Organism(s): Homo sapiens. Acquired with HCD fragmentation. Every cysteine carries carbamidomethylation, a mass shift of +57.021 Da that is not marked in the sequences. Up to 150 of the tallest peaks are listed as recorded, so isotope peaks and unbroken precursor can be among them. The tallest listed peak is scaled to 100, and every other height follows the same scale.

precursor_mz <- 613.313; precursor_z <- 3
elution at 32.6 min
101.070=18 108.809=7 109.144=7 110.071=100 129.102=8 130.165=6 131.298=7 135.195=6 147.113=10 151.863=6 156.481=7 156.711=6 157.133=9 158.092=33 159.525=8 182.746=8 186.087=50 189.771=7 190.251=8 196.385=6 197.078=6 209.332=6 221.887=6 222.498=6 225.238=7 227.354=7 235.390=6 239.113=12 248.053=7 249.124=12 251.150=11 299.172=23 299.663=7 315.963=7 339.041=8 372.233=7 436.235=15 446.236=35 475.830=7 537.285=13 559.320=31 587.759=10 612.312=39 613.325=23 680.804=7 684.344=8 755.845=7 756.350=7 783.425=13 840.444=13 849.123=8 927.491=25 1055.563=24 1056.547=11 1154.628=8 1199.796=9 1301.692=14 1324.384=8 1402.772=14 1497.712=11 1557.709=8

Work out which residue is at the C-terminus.
The residue is glutamate (E).

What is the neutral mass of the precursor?
1836.917 Da, obtained as 3 × (m/z − 1.00728).

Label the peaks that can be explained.
| m/z | ion |
|---|---|
| 446.236 | y(4) |
| 559.320 | y(5) +L |
| 840.444 | y(8) +GSH |
| 186.087 | b(2) +NA |
| 299.172 | b(3) +I |
| 436.235 | b(4) +H |
| 537.285 | b(5) +T |
| 684.344 | b(6) +F |
| 783.425 | b(7) +V |
| 158.092 | a(2) |
| 239.113 | internal-HT |
| 249.124 | internal-TF |
| 251.150 | internal-IH |
| 101.070 | imm Q |
| 110.071 | imm H |

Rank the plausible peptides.
NAIHTFVQSGSHLAARE (secure)

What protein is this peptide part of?
Catalase (CAT, P04040), residues 507 to 523.